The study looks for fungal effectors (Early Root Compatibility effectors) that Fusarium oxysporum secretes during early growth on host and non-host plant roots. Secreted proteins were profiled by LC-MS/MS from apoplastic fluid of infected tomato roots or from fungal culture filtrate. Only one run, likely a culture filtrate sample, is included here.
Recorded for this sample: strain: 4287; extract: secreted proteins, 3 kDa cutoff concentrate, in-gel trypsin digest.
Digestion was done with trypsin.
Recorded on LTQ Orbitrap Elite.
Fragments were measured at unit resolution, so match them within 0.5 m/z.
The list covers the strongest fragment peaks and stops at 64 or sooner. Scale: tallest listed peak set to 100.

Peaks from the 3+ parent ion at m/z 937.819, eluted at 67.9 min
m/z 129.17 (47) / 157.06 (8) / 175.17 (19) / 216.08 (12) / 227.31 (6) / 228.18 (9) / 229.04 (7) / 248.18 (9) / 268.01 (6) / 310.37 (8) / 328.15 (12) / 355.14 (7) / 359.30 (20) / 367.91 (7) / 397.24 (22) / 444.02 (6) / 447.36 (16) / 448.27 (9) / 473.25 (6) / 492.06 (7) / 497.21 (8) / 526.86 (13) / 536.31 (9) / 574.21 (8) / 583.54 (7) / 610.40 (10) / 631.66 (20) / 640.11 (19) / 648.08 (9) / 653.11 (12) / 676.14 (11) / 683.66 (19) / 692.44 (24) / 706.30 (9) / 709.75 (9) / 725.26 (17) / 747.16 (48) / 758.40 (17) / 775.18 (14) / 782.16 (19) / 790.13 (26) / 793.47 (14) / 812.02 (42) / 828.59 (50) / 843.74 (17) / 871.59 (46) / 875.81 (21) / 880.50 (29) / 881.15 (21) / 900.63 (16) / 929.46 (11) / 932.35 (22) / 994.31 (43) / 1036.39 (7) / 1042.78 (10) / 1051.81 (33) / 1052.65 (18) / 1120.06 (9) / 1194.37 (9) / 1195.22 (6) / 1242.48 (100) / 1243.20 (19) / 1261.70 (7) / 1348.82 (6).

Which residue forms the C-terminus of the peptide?
Arginine, R.

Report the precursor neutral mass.
The expression (m/z − 1.00728) × 3 evaluates to 2810.435 Da.

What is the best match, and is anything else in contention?
ISKPFHDLNPIAISPESGDYRDLAR
Confidence: 99%

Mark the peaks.
175.17 = y1 | 359.30 = y3 | 793.47 = y6 | 397.24 = y6++ | 640.11 = y11++ | 683.66 = y12++ | 994.31 = y18++ | 1051.81 = y19++ | 1120.06 = y20++ | 747.16 = y20+++ | 1242.48 = y22++ | 828.59 = y22+++ | 228.18 = y2-H2O | 1261.70 = y11-NH3 | 1348.82 = y12-NH3 | 1042.78 = y19-H2O++ | 692.44 = b6-H2O | 526.86 = b9++ or y9++ | 880.50 = y16++ or b16++

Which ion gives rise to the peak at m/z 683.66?
The identity of the m/z 683.66 peak is y12++: the last 12 residues (SPESGDYRDLAR), charge 2+.

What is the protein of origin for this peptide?
FAD-binding PCMH-type domain-containing protein (FOXG_09791, A0A0J9VE01), residues 310 to 334.